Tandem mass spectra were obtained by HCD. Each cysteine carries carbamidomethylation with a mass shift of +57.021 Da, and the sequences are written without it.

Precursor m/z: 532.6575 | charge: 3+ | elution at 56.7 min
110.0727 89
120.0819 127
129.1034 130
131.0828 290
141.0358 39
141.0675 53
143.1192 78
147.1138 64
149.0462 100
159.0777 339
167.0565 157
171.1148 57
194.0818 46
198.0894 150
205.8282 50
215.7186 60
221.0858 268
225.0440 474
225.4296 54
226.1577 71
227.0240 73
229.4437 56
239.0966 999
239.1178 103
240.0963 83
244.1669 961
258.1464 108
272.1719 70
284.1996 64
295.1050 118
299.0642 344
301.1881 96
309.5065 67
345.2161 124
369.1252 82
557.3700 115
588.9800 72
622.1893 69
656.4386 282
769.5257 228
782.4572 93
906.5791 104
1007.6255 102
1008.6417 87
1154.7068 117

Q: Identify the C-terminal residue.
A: Lysine, i.e. K.

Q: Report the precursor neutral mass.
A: Result 1594.951 Da; calc: (m/z − 1.00728) × 3.

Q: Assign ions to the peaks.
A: 110.0727 [Imm-H]; 120.0819 [Imm-F]; 129.1034 [y1-H2O]; 131.0828 [a2]; 141.0675 [b2-H2O]; 143.1192 [int(GL-CO)]; 147.1138 [y1]; 159.0777 [b2]; 171.1148 [int(GL)]; 198.0894 [b3-H2O]; 226.1577 [y2-H2O]; 239.1178 [int(TH)]; 244.1669 [y2]; 258.1464 [int(SGL)]; 284.1996 [int(GLL)]; 345.2161 [y3]; 557.3700 [y5]; 656.4386 [y6]; 769.5257 [y7]; 906.5791 [y8]; 1007.6255 [y9]; 1154.7068 [y10]

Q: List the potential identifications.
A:
  ASGLLFTHLVVLTPK (confidence 0.99)

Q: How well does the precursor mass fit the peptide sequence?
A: The calculated m/z comes out at 532.6555, for an error of +3.8 ppm.

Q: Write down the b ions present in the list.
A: b2.